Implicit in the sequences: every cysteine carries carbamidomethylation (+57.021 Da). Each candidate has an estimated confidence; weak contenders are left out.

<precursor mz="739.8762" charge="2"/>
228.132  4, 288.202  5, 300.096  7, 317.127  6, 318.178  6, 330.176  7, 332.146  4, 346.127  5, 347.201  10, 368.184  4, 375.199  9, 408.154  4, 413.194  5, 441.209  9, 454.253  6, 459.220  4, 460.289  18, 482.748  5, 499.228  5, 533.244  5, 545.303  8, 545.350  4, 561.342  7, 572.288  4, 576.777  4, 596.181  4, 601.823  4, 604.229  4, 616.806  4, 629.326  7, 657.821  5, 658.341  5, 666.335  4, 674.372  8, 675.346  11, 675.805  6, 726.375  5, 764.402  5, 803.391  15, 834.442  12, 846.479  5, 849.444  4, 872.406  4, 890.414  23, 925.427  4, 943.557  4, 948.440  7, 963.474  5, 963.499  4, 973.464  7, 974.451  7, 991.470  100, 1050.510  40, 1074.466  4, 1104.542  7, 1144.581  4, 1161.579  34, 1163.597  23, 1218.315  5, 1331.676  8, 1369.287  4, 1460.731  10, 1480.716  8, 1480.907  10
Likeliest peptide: FGLGLTSEEQEIR
Conf.: 99%
Competing matches: none close
PTMs: none
Calculated mass: 1477.7413 Da
Precursor error: -2.3 ppm
Species: Mus musculus
Precursor neutral mass: 1477.738 Da
Identified fragments:
  228.132 GLG internal
  288.202 y2
  318.178 b3
  375.199 b4
  545.303 y4
  572.288 y10-H2O++
  629.326 y11-NH3++
  657.821 y12-NH3++
  666.335 y12++
  803.391 y6
  872.406 y7-H2O
  890.414 y7
  973.464 y8-H2O
  974.451 y8-NH3
  991.470 y8
  1104.542 y9
  1161.579 y10
  1331.676 y12

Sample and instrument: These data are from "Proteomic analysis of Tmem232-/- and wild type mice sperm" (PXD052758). Taxon: Mus musculus. Sample conditions: material: sperm from caudal epididymis; time: 8 weeks old; multiplexed genotypes: Tmem232 knockout and wild type. The enzyme used for digestion was trypsin. Source instrument: timsTOF Pro. Note that fragments of known charge are reported as if singly charged.